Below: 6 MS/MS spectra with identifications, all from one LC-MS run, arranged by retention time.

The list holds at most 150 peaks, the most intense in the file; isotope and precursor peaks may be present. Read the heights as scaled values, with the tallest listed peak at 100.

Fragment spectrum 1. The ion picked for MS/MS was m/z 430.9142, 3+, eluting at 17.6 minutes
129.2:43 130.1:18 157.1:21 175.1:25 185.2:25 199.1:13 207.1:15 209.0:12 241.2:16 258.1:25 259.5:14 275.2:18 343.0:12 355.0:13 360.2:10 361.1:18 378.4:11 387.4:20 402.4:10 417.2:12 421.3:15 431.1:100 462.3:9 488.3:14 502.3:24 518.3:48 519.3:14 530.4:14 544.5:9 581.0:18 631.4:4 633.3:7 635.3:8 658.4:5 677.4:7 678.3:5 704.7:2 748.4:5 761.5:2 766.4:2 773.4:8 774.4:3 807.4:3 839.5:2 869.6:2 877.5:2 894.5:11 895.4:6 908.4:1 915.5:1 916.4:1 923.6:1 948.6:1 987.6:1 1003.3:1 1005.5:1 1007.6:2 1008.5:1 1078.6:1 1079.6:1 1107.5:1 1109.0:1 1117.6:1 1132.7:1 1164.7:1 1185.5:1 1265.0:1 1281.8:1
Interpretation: ACLKILMTELR, high, 90%
Protein's organism: Homo sapiens
Precursor neutral mass: 1289.721 Da
Assignments: {"518.3": "y4", "175.1": "y1 or b2", "502.3": "y8²⁺ or b9²⁺", "157.1": "b2-H2O or y1-H2O", "387.4": "b7²⁺", "519.3": "y4 iso1", "209.0": "b4²⁺ or y3²⁺", "417.2": "y3", "378.4": "b7-H2O²⁺", "773.4": "b7", "631.4": "y5-H2O", "774.4": "b7 iso1"}

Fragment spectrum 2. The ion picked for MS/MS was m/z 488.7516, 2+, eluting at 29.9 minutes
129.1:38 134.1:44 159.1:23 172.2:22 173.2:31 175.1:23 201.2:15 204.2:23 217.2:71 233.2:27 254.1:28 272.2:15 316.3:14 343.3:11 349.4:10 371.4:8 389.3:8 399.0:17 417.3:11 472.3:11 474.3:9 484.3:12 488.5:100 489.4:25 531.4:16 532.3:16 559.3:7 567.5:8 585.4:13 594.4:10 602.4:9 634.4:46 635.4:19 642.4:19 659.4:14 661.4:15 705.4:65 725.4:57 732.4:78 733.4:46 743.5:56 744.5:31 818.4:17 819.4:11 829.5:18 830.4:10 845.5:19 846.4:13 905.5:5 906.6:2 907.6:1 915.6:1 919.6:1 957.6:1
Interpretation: ASLACGPMVK, high, 90%
Protein's organism: Homo sapiens
Precursor neutral mass: 975.489 Da
Assignments: {"705.4": "y7", "634.4": "y6", "129.1": "y1-H2O", "254.1": "b3-H2O", "159.1": "b2", "635.4": "y6 iso1", "818.4": "y8", "531.4": "y5", "272.2": "b3", "819.4": "y8 iso1", "343.3": "b4", "474.3": "y4", "905.5": "y9", "906.6": "y9 iso1"}

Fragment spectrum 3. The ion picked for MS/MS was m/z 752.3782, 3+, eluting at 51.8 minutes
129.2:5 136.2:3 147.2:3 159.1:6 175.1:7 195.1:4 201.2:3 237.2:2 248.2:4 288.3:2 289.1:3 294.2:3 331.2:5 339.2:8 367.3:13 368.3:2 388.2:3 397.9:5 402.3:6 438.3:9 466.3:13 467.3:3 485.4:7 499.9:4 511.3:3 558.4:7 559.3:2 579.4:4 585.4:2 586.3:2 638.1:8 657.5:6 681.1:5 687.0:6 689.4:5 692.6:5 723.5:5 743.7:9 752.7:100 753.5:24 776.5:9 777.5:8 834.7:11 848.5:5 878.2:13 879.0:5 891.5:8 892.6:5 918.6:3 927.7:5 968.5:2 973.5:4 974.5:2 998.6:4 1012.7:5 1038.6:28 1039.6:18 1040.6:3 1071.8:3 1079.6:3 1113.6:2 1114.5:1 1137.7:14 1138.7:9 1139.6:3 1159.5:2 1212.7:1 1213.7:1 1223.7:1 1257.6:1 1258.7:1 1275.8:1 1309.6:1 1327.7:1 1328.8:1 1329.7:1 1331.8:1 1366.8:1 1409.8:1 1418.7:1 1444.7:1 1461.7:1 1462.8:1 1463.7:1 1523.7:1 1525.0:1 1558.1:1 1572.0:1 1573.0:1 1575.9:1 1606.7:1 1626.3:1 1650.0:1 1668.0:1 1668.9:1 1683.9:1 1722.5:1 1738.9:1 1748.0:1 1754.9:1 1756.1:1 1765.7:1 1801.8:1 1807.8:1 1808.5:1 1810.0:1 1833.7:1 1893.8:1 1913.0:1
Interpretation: ICNAVSPDKDVDGFHVINVGR, high, 90%
Protein's organism: Homo sapiens
Precursor neutral mass: 2254.113 Da
Assignments: {"878.2": "y16²⁺", "834.7": "y15²⁺", "776.5": "y7-H2O", "558.4": "y5", "175.1": "y1", "402.3": "b4", "657.5": "y6", "927.7": "y17²⁺", "397.9": "y7²⁺", "1012.7": "b19²⁺", "998.6": "y9", "499.9": "y9²⁺", "918.6": "y17-H2O²⁺", "1071.8": "y20²⁺", "1113.6": "y10", "559.3": "y5 iso1", "1114.5": "y10 iso1", "1257.6": "b12", "1327.7": "y12", "1328.8": "y12 iso1", "1212.7": "y11", "1258.7": "b12 iso1", "1309.6": "y12-H2O", "1213.7": "y11 iso1", "1461.7": "b14", "1754.9": "y16", "1756.1": "y16 iso1"}

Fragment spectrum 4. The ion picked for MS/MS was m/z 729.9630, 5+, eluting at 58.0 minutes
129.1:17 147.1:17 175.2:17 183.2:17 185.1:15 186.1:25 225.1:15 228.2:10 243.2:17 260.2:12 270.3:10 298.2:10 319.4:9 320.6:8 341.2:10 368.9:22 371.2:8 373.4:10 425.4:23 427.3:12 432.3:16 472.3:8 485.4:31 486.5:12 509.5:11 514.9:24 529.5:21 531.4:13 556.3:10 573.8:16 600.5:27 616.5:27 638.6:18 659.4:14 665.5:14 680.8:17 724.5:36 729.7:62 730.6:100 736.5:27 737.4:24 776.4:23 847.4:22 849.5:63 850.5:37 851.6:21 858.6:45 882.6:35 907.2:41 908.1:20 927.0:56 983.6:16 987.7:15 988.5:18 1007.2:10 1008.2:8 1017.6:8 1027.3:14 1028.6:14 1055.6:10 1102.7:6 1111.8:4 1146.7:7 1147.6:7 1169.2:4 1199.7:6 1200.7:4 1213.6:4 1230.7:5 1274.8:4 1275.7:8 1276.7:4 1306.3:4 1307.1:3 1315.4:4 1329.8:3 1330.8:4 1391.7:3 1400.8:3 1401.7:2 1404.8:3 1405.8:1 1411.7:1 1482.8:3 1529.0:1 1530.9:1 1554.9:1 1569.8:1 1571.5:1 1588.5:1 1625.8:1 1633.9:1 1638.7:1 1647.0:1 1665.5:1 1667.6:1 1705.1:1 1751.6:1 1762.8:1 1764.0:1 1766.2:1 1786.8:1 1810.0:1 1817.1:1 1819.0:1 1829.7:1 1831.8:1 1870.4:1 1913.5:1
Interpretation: LRHTEVLPAEEENDSLGADGTHGAGAMESAAGVLIK, very high, 99%
Chemical formula: C153H249N45O56S
Bond coverage: 17 of 35
Protein's organism: Homo sapiens
Precursor neutral mass: 3644.779 Da
Order not shown by the fragments: L1-R2, H3-E5, P8-A9, N13-D14, S15-L16, G17-T21, G23-A30
Assignments: {"849.5": "b7", "907.2": "y20²⁺", "850.5": "b7 iso1", "600.5": "y6", "736.5": "b6", "425.4": "b7²⁺", "368.9": "b6²⁺", "529.5": "y5", "638.6": "b11²⁺", "147.1": "y1", "129.1": "y1-H2O", "243.2": "y2-NH3", "573.8": "b10²⁺ or y12²⁺", "260.2": "y2", "509.5": "b9²⁺", "270.3": "b2", "373.4": "y3", "1007.2": "y22²⁺", "1055.6": "y23-H2O²⁺", "319.4": "b5²⁺", "472.3": "y4", "1017.6": "b9", "1275.7": "b11", "1199.7": "y13-H2O", "1315.4": "y27²⁺", "1276.7": "b11 iso1", "1274.8": "y14", "1404.8": "b12", "1405.8": "b12 iso1", "1411.7": "y15"}

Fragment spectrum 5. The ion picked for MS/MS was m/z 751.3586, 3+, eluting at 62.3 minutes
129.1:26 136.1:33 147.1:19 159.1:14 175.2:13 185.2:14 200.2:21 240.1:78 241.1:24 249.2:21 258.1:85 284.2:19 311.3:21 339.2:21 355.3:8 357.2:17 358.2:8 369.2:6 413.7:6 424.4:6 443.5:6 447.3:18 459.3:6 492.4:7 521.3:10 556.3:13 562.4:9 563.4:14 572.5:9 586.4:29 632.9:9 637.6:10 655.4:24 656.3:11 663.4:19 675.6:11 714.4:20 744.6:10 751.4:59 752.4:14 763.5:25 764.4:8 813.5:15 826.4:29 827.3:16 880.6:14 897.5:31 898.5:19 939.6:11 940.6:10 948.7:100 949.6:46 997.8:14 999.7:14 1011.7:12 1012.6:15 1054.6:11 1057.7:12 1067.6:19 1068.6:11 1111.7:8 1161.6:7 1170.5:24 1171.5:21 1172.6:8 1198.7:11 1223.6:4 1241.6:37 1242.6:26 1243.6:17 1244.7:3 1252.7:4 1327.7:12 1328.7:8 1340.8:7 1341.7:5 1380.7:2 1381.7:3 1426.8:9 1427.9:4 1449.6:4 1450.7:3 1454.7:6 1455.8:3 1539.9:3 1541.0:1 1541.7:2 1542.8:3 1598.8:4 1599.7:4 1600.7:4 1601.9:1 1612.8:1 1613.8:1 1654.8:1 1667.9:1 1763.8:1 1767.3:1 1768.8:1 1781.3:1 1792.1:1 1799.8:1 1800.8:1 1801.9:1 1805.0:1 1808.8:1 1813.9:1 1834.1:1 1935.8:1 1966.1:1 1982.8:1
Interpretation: EQVPSLGSNVACGLAYTDYHK, high, 90%
Protein's organism: Homo sapiens
Precursor neutral mass: 2251.054 Da
Assignments: {"948.7": "y18²⁺", "258.1": "b2", "240.1": "b2-H2O", "1241.6": "y11", "136.1": "imm. Y", "897.5": "y7", "826.4": "y6", "129.1": "y1-H2O", "1170.5": "y10", "339.2": "b3-H2O", "1171.5": "y10 iso1", "147.1": "y1", "898.5": "y7 iso1", "1067.6": "y9", "284.2": "y2", "663.4": "y5", "447.3": "y3", "357.2": "b3", "827.3": "y6 iso1", "939.6": "y18-H2O²⁺", "1068.6": "y9 iso1", "1426.8": "b15", "562.4": "y4", "632.9": "y18³⁺", "1340.8": "y12", "413.7": "y6²⁺", "1454.7": "y13", "1341.7": "y12 iso1", "1427.9": "b15 iso1", "1598.8": "y15", "1599.7": "y15 iso1", "1223.6": "y11-H2O", "1455.8": "y13 iso1", "1541.7": "y14"}

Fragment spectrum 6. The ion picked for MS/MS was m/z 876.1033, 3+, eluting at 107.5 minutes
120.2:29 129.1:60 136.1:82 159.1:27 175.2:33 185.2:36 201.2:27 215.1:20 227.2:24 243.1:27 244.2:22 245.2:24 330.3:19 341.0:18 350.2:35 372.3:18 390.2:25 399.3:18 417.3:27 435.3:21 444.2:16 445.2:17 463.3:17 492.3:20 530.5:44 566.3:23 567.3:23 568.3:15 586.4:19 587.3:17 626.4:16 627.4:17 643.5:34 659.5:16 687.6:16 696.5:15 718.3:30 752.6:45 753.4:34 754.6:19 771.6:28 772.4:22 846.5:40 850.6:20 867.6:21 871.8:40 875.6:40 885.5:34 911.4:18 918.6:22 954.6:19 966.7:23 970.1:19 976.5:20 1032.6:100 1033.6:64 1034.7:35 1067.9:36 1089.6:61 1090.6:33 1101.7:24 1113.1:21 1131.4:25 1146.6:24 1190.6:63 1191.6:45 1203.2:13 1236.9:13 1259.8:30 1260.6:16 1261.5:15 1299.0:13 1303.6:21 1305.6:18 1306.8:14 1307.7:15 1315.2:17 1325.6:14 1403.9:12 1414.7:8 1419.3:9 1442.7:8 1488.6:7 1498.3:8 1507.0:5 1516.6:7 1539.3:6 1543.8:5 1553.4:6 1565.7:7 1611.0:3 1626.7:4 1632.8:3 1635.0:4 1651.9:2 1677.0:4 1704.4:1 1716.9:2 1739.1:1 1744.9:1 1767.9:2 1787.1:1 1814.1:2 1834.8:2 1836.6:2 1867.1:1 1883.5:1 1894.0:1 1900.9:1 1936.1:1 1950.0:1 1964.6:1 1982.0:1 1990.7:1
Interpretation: YADICPEPSPYSITGFNQILLER, high, 90%
Protein's organism: Homo sapiens
Precursor neutral mass: 2625.288 Da
Assignments: {"1032.6": "y8", "136.1": "imm. Y", "1033.6": "y8 iso1", "1190.6": "y10", "1089.6": "y9", "1191.6": "y10 iso1", "530.5": "y4", "871.8": "b16²⁺", "350.2": "b3", "643.5": "y5", "885.5": "y7", "175.2": "y1", "1090.6": "y9 iso1", "120.2": "imm. F", "771.6": "y6", "417.3": "y3", "566.3": "b5", "1303.6": "y11", "976.5": "b9", "399.3": "y3-H2O", "445.2": "b4-H2O", "463.3": "b4", "626.4": "y5-NH3"}

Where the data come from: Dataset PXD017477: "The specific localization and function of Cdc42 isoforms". The sample under study is from Homo sapiens. Sample details: strain: HEK; material: cell lysate; extract: GFP-Trap immunoprecipitation, on-bead trypsin/LysC digest; time: 2 days after transfection. Enzyme used for proteolysis: trypsin. The instrument was Orbitrap Fusion, and the fragmentation method was HCD. Fragments were measured at unit resolution, so match them within 0.5 m/z.